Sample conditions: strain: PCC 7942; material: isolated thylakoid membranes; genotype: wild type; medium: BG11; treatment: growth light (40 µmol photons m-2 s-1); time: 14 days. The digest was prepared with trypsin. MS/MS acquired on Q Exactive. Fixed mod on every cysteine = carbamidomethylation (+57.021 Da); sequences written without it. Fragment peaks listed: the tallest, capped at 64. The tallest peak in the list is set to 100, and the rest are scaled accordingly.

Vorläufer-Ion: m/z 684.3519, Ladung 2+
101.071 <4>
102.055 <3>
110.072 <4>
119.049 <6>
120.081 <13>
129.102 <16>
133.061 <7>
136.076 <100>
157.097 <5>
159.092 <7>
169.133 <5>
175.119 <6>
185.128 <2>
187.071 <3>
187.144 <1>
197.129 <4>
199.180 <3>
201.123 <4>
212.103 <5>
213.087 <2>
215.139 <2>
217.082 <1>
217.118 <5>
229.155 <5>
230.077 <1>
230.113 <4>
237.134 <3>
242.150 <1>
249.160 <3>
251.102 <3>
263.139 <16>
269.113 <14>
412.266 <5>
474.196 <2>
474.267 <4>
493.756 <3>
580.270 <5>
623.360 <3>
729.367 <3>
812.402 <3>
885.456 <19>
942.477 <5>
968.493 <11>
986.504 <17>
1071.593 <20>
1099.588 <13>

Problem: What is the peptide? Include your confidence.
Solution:
1. GVVRPNFDTLYS: 99%

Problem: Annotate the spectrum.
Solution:
  269.113 y2+
  157.097 b2+
  412.266 b4+
  623.360 b6+
  885.456 b8+
  986.504 b9+
  493.756 b9++
  1099.588 b10+
  251.102 y2-H2O+
  968.493 b9-H2O+
  129.102 a2+
  1071.593 a10+
  187.144 TL-CO internal
  197.129 TL-H2O internal
  212.103 PN internal
  215.139 TL internal
  217.082 DT internal
  474.196 PNFD internal
  120.081 Imm-F
  136.076 Imm-Y

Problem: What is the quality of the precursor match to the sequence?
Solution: Referenced to the computed m/z of 684.3513, the error is +0.8 ppm.

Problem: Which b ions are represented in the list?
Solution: b2, b4, b6, b8, b9 and b10.

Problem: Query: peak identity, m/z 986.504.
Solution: m/z 986.504 is labelled b9+, which refers to the first 9 residues (GVVRPNFDT), charge 1+.